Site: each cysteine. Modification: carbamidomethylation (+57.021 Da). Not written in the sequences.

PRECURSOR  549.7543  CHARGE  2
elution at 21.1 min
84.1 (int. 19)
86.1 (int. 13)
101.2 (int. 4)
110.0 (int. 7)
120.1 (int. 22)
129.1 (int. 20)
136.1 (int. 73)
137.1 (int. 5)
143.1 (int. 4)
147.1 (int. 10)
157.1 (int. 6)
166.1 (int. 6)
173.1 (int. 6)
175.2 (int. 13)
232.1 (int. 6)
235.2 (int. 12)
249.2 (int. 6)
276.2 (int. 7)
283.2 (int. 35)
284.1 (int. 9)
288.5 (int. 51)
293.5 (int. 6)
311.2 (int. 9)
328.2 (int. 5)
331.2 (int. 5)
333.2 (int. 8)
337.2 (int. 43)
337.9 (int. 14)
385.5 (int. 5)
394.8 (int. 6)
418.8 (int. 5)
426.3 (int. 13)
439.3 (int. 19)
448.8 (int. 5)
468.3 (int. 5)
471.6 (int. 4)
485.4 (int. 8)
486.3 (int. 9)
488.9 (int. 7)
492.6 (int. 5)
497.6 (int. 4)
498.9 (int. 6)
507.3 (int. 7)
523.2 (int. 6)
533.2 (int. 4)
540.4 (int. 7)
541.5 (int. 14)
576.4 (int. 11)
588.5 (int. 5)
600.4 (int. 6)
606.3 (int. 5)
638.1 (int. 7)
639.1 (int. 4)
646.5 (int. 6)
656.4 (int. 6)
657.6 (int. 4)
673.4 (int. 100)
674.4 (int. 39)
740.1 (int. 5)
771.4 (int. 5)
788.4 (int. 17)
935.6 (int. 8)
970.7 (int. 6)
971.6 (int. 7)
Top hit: YFDPHYTR
Certainty: 0.99
Mods: none
Molecular formula: C52H67N13O14
Theoretical neutral mass: 1097.4930 Da
Error: +0.9 ppm
Share of listed intensity explained: 52%
Bond coverage: 7 of 7
Source protein: Uncharacterized protein (TGME49_253600, S8FDP2)
Location: 700-707
Protein's organism: Toxoplasma gondii
Precursor neutral mass: 1097.494 Da
Order taken from the database: none
Matched peaks: 120.1 immonium F | 157.1 y1-18 | 175.2 y1 | 276.2 y2 | 283.2 a2 | 288.5 y4^2 | 311.2 b2 | 337.2 y5^2 | 394.8 y6^2 | 426.3 b3 | 439.3 y3 | 468.3 y7^2 | 523.2 b4 | 576.4 y4 | 656.4 y5-17 | 673.4 y5 | 674.4 y5+i | 771.4 y6-17 | 788.4 y6 | 935.6 y7

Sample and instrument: Origin (species): Toxoplasma gondii. Proteins were digested with trypsin. MS used: Orbitrap Eclipse. The fragment scans are low resolution (about ±0.5 m/z).